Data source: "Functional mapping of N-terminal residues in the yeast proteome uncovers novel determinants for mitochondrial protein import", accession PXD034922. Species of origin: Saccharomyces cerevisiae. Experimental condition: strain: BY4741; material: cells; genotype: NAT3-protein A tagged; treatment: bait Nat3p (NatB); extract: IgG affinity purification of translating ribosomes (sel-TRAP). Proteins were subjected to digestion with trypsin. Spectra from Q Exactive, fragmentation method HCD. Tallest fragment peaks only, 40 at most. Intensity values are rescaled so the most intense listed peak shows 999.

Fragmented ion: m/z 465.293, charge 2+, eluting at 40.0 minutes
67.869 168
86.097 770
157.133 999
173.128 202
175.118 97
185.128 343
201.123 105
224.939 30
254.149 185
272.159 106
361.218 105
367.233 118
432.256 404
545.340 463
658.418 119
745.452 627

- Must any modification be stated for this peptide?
  Modifications to report: none.

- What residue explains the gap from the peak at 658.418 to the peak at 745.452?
  Gap 87.034: serine (S), residue mass 87.032.

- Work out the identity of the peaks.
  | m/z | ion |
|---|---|
| 86.097 | immonium L/I |
| 157.133 | a2 |
| 173.128 | int IS-CO |
| 175.118 | y1 |
| 185.128 | b2 |
| 201.123 | int IS |
| 254.149 | b3-H2O |
| 272.159 | b3 |
| 361.218 | y3 |
| 367.233 | b4-H2O |
| 432.256 | y4 |
| 545.340 | y5 |
| 658.418 | y6 |
| 745.452 | y7 |

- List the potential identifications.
  1. AISILAVSR, almost certain

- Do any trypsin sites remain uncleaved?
  Missed cleavages: none.

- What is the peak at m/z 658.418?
  The ion y6 accounts for m/z 658.418: the last 6 residues (ILAVSR), charge 1+.

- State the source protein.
  N-terminal acetyltransferase B complex subunit MDM20 (MDM20, Q12387), residues 153 to 161.